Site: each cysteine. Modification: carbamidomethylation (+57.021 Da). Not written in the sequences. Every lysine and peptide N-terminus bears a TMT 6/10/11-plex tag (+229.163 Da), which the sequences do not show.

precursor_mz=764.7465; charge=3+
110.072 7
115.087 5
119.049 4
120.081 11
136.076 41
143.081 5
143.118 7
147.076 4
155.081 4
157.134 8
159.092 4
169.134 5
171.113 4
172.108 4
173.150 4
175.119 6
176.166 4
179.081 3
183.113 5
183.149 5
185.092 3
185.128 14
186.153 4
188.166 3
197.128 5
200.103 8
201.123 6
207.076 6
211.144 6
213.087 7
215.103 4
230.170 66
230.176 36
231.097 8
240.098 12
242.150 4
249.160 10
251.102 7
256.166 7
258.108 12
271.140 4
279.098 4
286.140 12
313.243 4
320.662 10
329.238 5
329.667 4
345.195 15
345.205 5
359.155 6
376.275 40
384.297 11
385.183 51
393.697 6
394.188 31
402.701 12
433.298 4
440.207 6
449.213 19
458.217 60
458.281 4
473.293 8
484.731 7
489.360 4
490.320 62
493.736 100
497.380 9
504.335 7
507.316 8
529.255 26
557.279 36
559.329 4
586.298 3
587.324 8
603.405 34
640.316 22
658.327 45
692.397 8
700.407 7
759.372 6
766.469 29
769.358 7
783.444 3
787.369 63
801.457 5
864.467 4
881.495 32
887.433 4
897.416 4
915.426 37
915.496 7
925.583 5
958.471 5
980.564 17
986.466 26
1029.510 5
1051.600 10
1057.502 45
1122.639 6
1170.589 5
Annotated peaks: 115.087 internal AA-CO | 136.076 imm Y | 143.081 internal AA | 143.118 internal AV-CO | 157.134 internal AL-CO | 171.113 internal AV | 172.108 internal QA-CO | 185.092 internal PD-CO | 185.128 internal AL | 200.103 internal QA | 213.087 internal PD | 215.103 internal VD | 230.170 whole tag | 231.097 internal TE | 240.098 internal EQ-H2O | 242.150 internal AAV | 251.102 internal DY-CO | 256.166 internal AAL | 258.108 internal EQ | 271.140 internal QAA | 279.098 internal DY | 286.140 internal AVD | 345.195 b_1 | 359.155 internal TEQ | 376.275 y_1 | 473.293 y_2-NH3 | 490.320 y_2 | 557.279 b_3 | 603.405 y_3 | 640.316 b_4-H2O | 658.327 b_4 | 759.372 a_5 | 766.469 y_4 | 769.358 b_5-H2O | 787.369 b_5 | 864.467 y_5-NH3 | 881.495 y_5 | 887.433 a_6 | 897.416 b_6-H2O | 915.426 b_6 | 958.471 a_7 | 980.564 y_6 | 986.466 b_7 | 1029.510 a_8 | 1051.600 y_7 | 1057.502 b_8 | 1122.639 y_8 | 1170.589 b_9
Assignment: DPDTEQAALAAVDYINK - 0.99
PTMs: only the fixed ones | Formula: C95[13C]8H164N22[15N]2O34 | Calculated monoisotopic mass: 2291.2051 Da | Precursor error: +5.5 ppm | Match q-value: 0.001 | Protein: Alpha-2-HS-glycoprotein (AHSG, P12763) | Organism: Bos taurus | Order taken from the database: P2-D3

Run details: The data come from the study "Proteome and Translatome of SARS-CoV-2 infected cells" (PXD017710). The specimen is from Homo sapiens. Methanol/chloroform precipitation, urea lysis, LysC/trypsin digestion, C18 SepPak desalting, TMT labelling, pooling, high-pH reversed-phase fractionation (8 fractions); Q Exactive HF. Recorded for this sample: run type: fraction series; material: cells; fraction: 3. Proteins were proteolysed with trypsin. For these measurements the instrument was Q Exactive HF and fragmentation was done by HCD.